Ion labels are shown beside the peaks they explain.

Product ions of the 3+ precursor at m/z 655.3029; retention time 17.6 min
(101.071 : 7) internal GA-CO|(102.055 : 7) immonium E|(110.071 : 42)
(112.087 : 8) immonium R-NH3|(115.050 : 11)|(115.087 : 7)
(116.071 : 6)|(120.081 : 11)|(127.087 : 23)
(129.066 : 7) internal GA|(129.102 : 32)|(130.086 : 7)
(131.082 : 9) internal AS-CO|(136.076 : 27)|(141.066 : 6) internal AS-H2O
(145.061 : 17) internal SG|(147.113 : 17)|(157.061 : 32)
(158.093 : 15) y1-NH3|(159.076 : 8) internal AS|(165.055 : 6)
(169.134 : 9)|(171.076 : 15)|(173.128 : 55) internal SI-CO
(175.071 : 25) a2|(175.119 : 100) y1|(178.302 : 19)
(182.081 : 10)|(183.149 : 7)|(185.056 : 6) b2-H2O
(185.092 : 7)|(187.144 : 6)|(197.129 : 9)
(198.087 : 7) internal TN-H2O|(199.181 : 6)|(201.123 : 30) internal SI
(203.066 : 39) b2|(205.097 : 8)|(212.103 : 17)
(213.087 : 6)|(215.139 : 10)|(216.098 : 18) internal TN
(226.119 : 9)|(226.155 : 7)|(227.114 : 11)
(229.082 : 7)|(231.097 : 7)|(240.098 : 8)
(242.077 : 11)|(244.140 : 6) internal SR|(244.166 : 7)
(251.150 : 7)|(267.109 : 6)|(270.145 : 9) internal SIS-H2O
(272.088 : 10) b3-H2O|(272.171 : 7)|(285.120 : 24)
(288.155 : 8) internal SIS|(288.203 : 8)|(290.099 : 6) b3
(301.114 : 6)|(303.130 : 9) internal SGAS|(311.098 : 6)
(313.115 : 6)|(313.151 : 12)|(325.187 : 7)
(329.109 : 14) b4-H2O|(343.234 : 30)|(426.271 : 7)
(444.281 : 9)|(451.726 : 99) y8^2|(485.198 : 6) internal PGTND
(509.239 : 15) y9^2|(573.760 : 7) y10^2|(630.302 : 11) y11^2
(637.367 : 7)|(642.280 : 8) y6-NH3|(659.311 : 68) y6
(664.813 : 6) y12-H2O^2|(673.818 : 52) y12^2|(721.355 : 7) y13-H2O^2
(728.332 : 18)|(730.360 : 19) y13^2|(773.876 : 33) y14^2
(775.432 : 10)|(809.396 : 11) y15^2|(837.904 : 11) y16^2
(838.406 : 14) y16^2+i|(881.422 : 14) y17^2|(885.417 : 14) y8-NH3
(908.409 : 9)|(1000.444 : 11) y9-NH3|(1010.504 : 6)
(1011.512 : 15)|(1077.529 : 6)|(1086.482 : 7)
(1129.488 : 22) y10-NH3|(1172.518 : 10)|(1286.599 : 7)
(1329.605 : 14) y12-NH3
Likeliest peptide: SDSGASISIEDSRPGTNDR, near certain, 99%
Mods: none
Elemental formula: C76H126N26O35
Calculated monoisotopic mass: 1962.8879 Da
Precursor mass error: -0.5 ppm
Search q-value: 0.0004
Organism: Scylla paramamosain

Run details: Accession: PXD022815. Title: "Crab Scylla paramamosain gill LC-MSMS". The biological source of the sample is Scylla paramamosain. The peptides come from proteins digested with trypsin. Acquired on Orbitrap Fusion Lumos with HCD.